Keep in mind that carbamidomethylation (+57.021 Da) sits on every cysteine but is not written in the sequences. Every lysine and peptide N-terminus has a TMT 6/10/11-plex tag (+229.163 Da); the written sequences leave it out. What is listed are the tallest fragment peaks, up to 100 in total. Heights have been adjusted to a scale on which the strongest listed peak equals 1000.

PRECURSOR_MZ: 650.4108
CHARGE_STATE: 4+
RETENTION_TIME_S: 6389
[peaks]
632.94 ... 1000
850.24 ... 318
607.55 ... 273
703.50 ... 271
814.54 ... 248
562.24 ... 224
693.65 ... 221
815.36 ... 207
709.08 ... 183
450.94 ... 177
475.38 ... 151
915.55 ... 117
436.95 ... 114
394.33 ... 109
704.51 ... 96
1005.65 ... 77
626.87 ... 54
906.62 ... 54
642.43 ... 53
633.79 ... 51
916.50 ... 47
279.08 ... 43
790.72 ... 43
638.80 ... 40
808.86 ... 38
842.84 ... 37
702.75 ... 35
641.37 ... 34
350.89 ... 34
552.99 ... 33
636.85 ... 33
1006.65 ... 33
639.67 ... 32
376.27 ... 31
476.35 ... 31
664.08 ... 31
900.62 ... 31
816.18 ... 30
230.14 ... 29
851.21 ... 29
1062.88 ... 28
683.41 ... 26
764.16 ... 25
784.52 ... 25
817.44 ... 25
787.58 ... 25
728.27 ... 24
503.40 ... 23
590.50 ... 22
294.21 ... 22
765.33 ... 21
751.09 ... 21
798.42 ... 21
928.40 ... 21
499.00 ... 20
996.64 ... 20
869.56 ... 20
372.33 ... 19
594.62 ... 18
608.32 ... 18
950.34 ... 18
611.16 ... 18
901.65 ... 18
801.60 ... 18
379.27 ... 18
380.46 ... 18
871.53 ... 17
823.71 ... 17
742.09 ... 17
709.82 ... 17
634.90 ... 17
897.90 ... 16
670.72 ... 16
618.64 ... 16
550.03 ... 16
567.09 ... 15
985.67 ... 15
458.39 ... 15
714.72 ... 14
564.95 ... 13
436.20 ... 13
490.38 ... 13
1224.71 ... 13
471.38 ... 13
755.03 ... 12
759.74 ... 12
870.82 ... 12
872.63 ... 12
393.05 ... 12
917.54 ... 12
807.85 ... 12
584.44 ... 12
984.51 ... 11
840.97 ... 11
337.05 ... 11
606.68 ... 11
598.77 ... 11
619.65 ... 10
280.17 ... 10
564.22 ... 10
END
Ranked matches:
* KLSLPTDLKPDLDVK (very strong)
Mods: only the fixed ones | Elemental formula: C108[13C]16H212N22[15N]4O32 | Calculated monoisotopic mass: 2597.6179 Da | Mass error: -1.5 ppm | Intensity explained: 63% | Bonds covered: 12 of 14 | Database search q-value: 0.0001 | Taxon: Homo sapiens | Measured neutral mass: 2597.614 Da | Residues whose order the peaks leave open: P5-T6, P10-D11
Peak assignments:
b11^3: 632.94
y11^2: 850.24
b7^2: 607.55
y4: 703.50
b9^3: 562.24
y8^2: 693.65
b13^3: 709.08
b4^2: 450.94
y2: 475.38
y6: 915.55
b3^2: 394.33
y4 iso1: 704.51
y12^2: 906.62
y6 iso1: 916.50
b9^2: 842.84
b2^2: 350.89
y7^2: 636.85
y1: 376.27
y2 iso1: 476.35
b8^2: 664.08
b4: 900.62
b13^2: 1062.88
b3: 787.58
y3: 590.50
b1^2: 294.21
y9^2: 751.09
b4 iso1: 901.65

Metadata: The sample analysed here came from Homo sapiens. Sample details: fraction: 5. Proteolysis: trypsin. The peptide ions were fragmented by CID; the mass spectrometer was Orbitrap Fusion Lumos. Fragment m/z values are accurate only to about 0.5.